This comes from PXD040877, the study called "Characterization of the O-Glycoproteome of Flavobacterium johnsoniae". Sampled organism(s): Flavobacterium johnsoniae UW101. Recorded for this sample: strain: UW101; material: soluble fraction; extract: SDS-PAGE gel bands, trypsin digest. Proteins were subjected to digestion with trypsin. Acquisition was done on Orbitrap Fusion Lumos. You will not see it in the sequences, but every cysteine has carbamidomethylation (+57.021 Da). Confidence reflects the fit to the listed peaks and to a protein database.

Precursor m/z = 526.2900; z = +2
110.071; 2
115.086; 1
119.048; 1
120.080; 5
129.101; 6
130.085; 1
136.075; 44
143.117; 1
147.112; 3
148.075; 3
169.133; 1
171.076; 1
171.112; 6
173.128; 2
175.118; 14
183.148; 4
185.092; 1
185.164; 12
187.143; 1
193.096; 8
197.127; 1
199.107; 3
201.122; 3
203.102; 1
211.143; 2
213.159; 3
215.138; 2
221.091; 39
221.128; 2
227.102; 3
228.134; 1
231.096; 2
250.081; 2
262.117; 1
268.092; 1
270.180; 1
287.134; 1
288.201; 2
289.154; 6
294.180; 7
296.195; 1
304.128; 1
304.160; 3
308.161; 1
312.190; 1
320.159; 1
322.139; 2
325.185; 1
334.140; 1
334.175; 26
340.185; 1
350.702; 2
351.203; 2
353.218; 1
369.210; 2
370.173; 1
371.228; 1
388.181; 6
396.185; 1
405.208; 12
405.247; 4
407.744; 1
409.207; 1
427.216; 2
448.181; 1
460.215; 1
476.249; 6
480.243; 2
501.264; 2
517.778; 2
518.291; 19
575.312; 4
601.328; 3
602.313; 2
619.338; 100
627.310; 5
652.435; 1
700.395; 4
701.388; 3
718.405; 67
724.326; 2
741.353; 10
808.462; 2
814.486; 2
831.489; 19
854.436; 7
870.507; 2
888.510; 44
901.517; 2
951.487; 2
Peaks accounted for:
619.338 → y5
718.405 → y6
888.510 → y8
136.075 → imm. Y
221.091 → b2
334.175 → b3
518.291 → y4
831.489 → y7
175.118 → y1
405.208 → y3
185.164 → LV-CO internal
193.096 → a2
171.112 → GL internal
388.181 → y3-NH3
700.395 → y6-H2O
201.122 → VT internal
213.159 → LV internal
601.328 → y5-H2O
304.160 → y2
173.128 → VT-CO internal
215.138 → TL internal
231.096 → TE internal
517.778 → prec-NH3^2
602.313 → y5-NH3
501.264 → y4-NH3
350.702 → y6-H2O^2
870.507 → y8-H2O
203.102 → TE-CO internal
287.134 → y2-NH3
143.117 → GL-CO internal
187.143 → TL-CO internal
270.180 → GLV internal
371.228 → GLVT internal
197.127 → TL-H2O internal
Sequences that fit:
  YGLVTLTER, 0.99
Modified residues: none; Calculated monoisotopic mass: 1050.5710 Da; Mass error: -5.2 ppm; Explained intensity: 77%; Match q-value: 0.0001; Protein match: Replication restart protein PriA (priA, A5FE79); Residues: 454-462; Protein's organism: Flavobacterium johnsoniae; Observed mass: 1050.565 Da